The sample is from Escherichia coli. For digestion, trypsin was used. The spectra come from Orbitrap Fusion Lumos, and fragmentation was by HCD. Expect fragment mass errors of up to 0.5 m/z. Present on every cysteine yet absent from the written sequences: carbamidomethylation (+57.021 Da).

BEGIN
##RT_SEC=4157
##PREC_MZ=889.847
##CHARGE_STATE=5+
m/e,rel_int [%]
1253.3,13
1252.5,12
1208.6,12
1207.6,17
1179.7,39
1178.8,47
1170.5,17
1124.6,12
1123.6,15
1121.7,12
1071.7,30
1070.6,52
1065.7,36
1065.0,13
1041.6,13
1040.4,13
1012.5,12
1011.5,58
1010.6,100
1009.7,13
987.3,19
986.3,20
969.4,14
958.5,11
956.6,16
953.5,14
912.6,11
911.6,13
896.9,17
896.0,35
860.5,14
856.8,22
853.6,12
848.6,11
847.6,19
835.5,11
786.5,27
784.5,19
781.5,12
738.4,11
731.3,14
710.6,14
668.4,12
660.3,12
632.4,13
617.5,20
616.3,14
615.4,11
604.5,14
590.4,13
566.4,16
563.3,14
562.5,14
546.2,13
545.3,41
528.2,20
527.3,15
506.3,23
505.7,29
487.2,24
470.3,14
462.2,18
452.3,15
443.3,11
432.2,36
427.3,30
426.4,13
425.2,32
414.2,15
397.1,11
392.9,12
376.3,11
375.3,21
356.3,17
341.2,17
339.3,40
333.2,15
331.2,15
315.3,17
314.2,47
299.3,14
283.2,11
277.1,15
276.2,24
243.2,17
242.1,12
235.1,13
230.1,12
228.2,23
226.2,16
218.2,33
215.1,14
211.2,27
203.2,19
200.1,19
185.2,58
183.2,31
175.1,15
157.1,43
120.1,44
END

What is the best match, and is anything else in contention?
#1 TTNDMPIVDPQGFDALNLFPLQINPHFTNALPEGHKGETR 99%

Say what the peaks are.
120.1 -> Imm-F | 157.1 -> y1-18 | 175.1 -> y1 | 185.2 -> b2-18 | 203.2 -> b2 or y3(2+) | 276.2 -> y2 | 414.2 -> b4-18 | 432.2 -> b4 | 462.2 -> y4 | 562.5 -> y10(2+) | 563.3 -> b5 | 590.4 -> y5 | 660.3 -> b6 | 784.5 -> y7 | 896.0 -> y16(2+) | 969.4 -> b9-18 | 1010.6 -> y9 | 1011.5 -> y9+i | 1123.6 -> y10 | 1124.6 -> y10+i | 1178.8 -> y21(2+) | 1252.5 -> y22(2+) or b12-17

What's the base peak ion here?
You are looking at y9 at m/z 1010.6, which corresponds to the last 9 residues (PEGHKGETR), charge 1+.

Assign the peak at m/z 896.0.
You are looking at y16(2+) at m/z 896.0, which corresponds to the last 16 residues (PHFTNALPEGHKGETR), charge 2+.